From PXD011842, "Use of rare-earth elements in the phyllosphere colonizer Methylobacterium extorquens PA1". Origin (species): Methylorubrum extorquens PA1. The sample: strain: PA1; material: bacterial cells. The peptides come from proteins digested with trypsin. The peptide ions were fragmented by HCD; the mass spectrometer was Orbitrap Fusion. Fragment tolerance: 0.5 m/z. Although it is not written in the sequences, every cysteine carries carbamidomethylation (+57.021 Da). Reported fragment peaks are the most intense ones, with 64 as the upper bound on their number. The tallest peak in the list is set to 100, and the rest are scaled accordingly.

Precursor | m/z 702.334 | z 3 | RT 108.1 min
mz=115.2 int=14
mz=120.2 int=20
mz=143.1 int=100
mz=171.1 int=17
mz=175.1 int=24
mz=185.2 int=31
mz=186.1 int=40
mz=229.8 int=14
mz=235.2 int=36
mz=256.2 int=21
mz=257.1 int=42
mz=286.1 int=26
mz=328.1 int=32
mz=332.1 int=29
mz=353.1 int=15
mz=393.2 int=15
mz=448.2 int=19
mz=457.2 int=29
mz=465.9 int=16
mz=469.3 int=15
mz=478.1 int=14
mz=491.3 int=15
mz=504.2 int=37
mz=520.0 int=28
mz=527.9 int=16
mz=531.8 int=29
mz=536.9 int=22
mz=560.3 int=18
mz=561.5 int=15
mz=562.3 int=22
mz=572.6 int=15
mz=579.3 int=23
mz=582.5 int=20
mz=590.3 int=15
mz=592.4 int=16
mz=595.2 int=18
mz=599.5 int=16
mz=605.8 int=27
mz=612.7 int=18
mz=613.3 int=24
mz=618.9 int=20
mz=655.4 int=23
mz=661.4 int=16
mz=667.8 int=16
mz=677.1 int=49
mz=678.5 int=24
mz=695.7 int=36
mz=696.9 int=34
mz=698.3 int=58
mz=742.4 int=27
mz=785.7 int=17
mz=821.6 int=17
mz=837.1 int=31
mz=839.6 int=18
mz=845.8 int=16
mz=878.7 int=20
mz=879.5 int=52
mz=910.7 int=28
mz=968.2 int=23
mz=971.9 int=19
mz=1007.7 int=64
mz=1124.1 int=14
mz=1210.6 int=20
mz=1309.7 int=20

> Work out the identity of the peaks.
175.1 is y1 +R, 393.2 is y3 +MS, 742.4 is y6 +DSF, 879.5 is y7 +H, 562.3 is y9++ +MI, 1210.6 is y10 +S, 605.8 is y10++, 1309.7 is y11 +V, 837.1 is y14++ +SYL, 910.7 is y15++ +F, 968.2 is y16++ +D, 171.1 is b2 +GI, 286.1 is b3 +D, 143.1 is a2, 655.4 is y11++ or a6, 120.2 is imm F

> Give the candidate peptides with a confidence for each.
GIDFSYLVSMIHDSFMSR
ID confidence: secure

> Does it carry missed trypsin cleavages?
No missed cleavages.

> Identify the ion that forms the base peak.
The identity of the m/z 143.1 peak is a2: the first 2 residues (GI), charge 1+, minus CO.

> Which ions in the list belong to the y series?
y1, y3, y6, y7, y9, y10, y11, y14, y15 and y16.

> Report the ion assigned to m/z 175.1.
Peak m/z 175.1 -> y1: the last residue (R), charge 1+.